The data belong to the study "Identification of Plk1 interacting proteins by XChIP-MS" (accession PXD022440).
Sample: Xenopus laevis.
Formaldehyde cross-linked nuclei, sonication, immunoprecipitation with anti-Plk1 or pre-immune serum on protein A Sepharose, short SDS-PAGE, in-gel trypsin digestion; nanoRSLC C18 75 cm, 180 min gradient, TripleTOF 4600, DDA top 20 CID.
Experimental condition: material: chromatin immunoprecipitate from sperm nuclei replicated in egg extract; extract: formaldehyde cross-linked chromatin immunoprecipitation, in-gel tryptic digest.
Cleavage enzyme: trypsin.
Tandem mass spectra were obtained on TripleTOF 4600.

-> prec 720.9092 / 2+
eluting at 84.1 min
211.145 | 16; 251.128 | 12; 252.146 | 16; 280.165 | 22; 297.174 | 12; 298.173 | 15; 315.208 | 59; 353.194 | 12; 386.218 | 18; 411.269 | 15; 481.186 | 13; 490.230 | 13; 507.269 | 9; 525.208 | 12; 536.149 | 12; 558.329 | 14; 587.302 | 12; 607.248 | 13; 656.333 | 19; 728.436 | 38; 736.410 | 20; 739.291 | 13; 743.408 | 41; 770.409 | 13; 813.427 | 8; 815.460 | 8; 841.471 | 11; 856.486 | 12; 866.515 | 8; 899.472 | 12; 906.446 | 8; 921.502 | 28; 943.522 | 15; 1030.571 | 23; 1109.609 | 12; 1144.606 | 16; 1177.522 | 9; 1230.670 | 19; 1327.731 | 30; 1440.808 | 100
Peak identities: 315.208 -> y3, 558.329 -> y6, 728.436 -> y8, 856.486 -> y9, 943.522 -> y10, 1030.571 -> y11, 1230.670 -> y13, 1327.731 -> y14, 211.145 -> b2, 298.173 -> b3, 411.269 -> b4, 770.409 -> b8, 507.269 -> y11-NH3^2, 280.165 -> b3-H2O, 1109.609 -> b12-NH3, 1440.808 -> parent
Putative peptide: LPSLSSQGLATAPAK [very strong]
Modified residues: none
Formula: C63H109N17O21
Matched intensity: 54%
Bonds covered: 10 of 14
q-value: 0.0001
Order taken from the database: A10-A12, P13-K15